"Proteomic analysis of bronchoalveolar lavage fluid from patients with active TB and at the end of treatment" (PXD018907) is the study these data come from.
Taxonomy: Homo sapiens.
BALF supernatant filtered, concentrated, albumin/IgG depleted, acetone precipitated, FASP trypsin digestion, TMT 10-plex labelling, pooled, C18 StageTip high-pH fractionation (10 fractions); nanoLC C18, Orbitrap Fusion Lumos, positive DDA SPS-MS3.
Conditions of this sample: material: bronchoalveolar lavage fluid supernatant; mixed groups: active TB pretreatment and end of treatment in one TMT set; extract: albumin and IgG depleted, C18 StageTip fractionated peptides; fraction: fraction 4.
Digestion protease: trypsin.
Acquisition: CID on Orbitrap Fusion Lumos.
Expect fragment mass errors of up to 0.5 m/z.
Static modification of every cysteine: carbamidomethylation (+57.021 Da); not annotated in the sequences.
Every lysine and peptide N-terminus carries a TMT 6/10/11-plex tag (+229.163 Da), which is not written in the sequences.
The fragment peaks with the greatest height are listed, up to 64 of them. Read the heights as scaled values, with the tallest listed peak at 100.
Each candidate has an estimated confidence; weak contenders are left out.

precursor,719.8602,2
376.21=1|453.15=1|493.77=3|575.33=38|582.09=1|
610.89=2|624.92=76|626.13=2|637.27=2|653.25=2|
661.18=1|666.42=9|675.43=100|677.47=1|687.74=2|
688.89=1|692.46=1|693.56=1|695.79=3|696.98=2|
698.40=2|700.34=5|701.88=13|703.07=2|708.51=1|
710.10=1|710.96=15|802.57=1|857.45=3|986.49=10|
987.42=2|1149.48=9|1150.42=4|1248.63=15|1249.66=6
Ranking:
* MYLGYEYVTA [very likely]
PTMs: only the fixed ones; Formula: C65[13C]4H100N11[15N]O19S; Monoisotopic mass: 1437.7053 Da; Mass error: +0.4 ppm; Order taken from the database: M1-Y5, T9-A10
Fragment ions:
- 666.42: a4+
- 710.96: prec-H2O++
- 857.45: b5+
- 986.49: b6+
- 987.42: b6+ isotope
- 1149.48: b7+
- 1150.42: b7+ isotope
- 1248.63: b8+
- 1249.66: b8+ isotope